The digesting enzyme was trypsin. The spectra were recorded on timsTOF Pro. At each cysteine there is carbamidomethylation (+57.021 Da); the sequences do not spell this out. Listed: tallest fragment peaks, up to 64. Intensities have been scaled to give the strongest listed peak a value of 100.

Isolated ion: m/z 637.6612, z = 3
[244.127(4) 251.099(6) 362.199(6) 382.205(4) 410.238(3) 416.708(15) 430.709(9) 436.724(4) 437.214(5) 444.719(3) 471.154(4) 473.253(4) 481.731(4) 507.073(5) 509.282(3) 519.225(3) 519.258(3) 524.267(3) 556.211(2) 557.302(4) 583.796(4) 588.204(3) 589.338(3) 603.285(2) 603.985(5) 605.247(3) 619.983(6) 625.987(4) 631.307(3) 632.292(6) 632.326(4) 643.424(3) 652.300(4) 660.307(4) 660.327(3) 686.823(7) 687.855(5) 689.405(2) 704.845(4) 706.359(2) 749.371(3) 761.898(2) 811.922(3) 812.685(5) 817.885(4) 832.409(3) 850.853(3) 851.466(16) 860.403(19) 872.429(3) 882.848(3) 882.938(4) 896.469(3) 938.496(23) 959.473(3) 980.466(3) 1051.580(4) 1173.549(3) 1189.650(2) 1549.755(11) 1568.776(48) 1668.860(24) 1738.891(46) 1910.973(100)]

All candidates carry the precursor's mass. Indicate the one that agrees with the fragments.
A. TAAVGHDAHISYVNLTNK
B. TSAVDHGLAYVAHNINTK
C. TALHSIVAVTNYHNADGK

A, i.e. TAAVGHDAHISYVNLTNK.

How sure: 0.99
Peaks accounted for: 1910.973 precursor, 1568.776 y14, 1738.891 y16, 938.496 y8, 860.403 b9, 851.466 y7, 1549.755 b15, 430.709 b9²⁺, 362.199 y3, 437.214 int DAHI, 687.855 y12²⁺, 1051.580 y9, 244.127 b3, 382.205 b5-H2O, 652.300 b7, 882.938 b17²⁺, 519.258 b6-H2O, 896.469 y17-H2O²⁺, 832.409 a9, 589.338 y5, 603.285 b12-H2O²⁺